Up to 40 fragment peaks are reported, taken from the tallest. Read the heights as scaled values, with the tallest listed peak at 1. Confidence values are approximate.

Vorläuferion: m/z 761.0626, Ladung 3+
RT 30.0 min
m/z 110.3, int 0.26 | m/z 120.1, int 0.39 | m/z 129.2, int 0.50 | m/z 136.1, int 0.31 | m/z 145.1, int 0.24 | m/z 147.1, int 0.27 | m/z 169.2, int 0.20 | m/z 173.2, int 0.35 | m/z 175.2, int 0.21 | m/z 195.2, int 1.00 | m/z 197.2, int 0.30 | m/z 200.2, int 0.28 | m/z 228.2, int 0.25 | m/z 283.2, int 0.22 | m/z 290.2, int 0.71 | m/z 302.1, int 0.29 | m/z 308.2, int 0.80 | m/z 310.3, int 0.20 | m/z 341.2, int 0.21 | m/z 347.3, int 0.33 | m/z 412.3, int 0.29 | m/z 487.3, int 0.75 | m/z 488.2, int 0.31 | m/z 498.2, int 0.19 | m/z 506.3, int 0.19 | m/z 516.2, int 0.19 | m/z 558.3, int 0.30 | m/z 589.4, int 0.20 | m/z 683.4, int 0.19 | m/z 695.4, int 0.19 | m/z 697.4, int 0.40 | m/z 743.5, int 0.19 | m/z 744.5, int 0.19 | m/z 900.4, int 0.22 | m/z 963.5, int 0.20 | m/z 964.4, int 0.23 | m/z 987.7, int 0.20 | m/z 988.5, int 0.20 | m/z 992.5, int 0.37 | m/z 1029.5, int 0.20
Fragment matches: 120.1 F immonium; 129.2 y1-H2O; 147.1 y1; 195.2 b2; 290.2 b3-H2O; 308.2 b3; 487.3 y4; 488.2 y4 isotope; 506.3 b15+++; 558.3 y5; 589.4 a6; 695.4 y6; 987.7 y19++; 992.5 y9
Best match: HGIPVIGFGPGKEPEAHAPNEK, 90%
Elemental formula: C103H157N29O30; Calculated monoisotopic mass: 2280.1651 Da; Error: +0.4 ppm; Share of listed intensity explained: 49%; Bond coverage: 8 of 21; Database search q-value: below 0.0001; Organism: Escherichia coli

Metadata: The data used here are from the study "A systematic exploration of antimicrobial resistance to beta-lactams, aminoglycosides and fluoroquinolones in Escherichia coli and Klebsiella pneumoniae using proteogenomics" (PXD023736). Organism of origin: Escherichia coli. Sample details: material: cell pellet; medium: Mueller-Hinton II broth; time: overnight culture. Proteolysis: trypsin. Instrument: Orbitrap Fusion Lumos, HCD. Fragment tolerance: 0.5 m/z.